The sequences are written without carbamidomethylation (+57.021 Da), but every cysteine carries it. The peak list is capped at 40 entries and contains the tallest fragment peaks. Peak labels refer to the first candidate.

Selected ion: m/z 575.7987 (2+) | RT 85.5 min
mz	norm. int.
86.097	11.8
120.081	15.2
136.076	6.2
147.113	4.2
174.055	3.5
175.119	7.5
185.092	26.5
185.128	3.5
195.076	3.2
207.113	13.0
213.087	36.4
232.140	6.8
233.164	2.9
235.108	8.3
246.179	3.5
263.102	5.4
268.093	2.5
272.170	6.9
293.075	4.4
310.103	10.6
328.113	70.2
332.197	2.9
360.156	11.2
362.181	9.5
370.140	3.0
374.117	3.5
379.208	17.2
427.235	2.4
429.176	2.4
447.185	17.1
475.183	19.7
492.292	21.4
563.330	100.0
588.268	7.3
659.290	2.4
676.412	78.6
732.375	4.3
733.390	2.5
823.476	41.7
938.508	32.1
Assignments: 175.12 y1 +R; 232.14 y2 +G; 379.21 y3 +F; 492.29 y4 +I; 563.33 y5 +A; 676.41 y6 +I; 823.48 y7 +F; 938.51 y8 +D; 213.09 b2 +DP; 328.11 b3 +D; 475.18 b4 +F; 588.27 b5 +I; 362.18 y3-NH3; 195.08 b2-H2O; 310.10 b3-H2O; 185.09 a2; 447.19 a4; 185.13 int(IA); 235.11 int(DF-CO); 263.10 int(DF); 332.20 int(FIA); 360.16 int(PDF); 86.10 imm. L/I; 120.08 imm. F
Candidate: DPDFIAIFGR (prob. 0.99)
Precursor error: +0.9 ppm; Share of listed intensity explained: 89%; Bond coverage: 8 of 9; Organism: Sordaria macrospora; Order not fixed by the main ion series: D1-P2

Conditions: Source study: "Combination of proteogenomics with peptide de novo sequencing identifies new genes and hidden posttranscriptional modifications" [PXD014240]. Taxon: Sordaria macrospora. Conditions of this sample: strain: R19027 (wild type); genotype: wild type; genome: PRJNA391581; material: mycelium; time: 7 days; medium: BMM liquid medium; method: trypsin digestion, pH 8. Enzyme: trypsin.